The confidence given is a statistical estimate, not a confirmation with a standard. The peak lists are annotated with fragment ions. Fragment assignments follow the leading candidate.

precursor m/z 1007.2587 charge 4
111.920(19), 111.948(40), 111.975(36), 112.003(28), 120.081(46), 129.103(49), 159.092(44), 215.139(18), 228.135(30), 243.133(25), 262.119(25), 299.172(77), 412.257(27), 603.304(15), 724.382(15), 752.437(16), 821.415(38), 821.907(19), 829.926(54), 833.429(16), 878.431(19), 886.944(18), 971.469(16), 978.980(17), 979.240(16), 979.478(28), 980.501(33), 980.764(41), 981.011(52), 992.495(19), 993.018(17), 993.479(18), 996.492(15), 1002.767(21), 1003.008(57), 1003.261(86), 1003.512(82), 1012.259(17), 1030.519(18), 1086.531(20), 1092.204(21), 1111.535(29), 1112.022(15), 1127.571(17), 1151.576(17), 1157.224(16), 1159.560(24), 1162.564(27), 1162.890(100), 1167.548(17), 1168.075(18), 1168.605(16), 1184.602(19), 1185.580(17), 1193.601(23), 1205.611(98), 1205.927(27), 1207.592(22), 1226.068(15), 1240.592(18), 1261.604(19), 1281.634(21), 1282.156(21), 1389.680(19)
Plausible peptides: no confident match
Neutral mass: 4025.006 Da

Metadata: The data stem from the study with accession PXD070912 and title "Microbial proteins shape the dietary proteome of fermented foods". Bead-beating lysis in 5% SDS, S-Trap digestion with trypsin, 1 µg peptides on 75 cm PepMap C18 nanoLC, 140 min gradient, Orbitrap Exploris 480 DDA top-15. Sample conditions: material: tempeh; extract: SDS lysate, S-Trap tryptic peptides. Proteins were proteolysed with trypsin. Spectra were acquired by HCD fragmentation; the instrument was Orbitrap Exploris 480.